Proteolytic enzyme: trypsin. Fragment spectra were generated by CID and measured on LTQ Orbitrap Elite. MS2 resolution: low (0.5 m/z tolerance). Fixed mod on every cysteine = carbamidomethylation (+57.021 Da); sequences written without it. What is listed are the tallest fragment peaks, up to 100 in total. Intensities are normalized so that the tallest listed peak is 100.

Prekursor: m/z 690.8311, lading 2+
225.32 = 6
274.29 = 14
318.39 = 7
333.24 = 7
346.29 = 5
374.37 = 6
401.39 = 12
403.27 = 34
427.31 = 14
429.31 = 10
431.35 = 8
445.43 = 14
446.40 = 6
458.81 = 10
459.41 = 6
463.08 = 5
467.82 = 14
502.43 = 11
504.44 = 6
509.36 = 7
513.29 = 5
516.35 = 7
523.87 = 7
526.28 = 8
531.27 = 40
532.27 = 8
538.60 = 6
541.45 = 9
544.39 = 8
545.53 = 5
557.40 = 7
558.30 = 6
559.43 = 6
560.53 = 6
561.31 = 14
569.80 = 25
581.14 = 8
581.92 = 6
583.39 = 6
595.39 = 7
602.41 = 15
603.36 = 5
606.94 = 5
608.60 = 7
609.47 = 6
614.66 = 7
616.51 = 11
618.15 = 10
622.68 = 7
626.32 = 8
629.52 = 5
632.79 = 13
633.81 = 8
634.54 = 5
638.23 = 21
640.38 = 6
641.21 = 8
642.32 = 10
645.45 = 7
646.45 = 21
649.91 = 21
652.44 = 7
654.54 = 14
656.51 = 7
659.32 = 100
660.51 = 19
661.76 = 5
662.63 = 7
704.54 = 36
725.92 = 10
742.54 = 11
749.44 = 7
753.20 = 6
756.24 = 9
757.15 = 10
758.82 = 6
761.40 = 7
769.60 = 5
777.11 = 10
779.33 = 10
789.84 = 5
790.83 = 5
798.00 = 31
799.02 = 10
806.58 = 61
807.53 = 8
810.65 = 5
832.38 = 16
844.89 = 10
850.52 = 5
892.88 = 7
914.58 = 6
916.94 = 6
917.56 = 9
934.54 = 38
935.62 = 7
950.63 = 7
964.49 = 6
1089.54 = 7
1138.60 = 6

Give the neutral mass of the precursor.
1379.648 Da; that is (m/z − 1.00728) times 2.

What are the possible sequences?
ELGFQM[Oxidation]GAQEVR
P(correct): 99%

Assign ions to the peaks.
659.32 y6, 806.58 y7, 531.27 y4, 934.54 y8, 403.27 y3, 569.80 y10++, 660.51 y6 13C, 832.38 b8-H2O, 602.41 y5, 274.29 y2, 467.82 y8++, 429.31 b4-H2O, 779.33 b7, 541.45 y9++, 807.53 y7 13C, 626.32 y11++, 532.27 y4 13C, 1089.54 b10-H2O, 935.62 y8 13C, 557.40 b5-H2O, 761.40 b7-H2O, 1138.60 y10, 850.52 b8, 603.36 y5 13C

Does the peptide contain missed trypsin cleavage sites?
It has none.

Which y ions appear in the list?
y2, y3, y4, y5, y6, y7, y8, y9, y10 and y11.

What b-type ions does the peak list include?
b7 and b8.

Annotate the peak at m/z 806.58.
The signal at m/z 806.58 is annotated y7: the last 7 residues (MGAQEVR), charge 1+.